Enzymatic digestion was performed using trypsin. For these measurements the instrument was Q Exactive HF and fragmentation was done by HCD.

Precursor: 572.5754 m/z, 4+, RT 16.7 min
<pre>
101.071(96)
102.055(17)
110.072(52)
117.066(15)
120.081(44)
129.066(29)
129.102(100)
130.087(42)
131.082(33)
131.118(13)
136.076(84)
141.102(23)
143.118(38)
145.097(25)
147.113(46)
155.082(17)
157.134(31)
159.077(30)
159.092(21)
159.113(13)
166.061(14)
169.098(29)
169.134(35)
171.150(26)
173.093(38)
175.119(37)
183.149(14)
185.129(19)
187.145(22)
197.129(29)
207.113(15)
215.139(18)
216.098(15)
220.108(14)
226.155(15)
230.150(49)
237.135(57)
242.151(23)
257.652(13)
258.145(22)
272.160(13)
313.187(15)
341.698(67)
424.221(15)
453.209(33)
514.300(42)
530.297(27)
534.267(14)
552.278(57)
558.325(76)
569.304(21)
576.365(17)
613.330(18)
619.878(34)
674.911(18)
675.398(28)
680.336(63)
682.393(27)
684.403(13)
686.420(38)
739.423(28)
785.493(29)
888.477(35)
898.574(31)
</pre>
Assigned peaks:
- Q immonium, 101.071
- E immonium, 102.055
- H immonium, 110.072
- y1-18, 129.102
- y1-17, 130.087
- y1, 147.113
- internal-GAS, 216.098
- b2, 237.135
- internal-ASV, 258.145
- b4, 453.209
- b5-18, 534.267
- b5, 552.278
- y6, 558.325
- y12^2, 576.365
- y13^2, 619.878
- y14-17^2, 675.398
- b6, 680.336
- y7, 686.420
- y15-17^2, 739.423
- y8, 785.493
- y9, 898.574
Top hit: VHSEVQLQQSGPVLVKPGASVK (confidence 99%)
Molecular formula: C101H171N29O31
Calculated monoisotopic mass: 2286.2696 Da
Cleavages seen: 11 of 21
Neutral mass: 2286.272 Da
Termini: one end was not made by the enzyme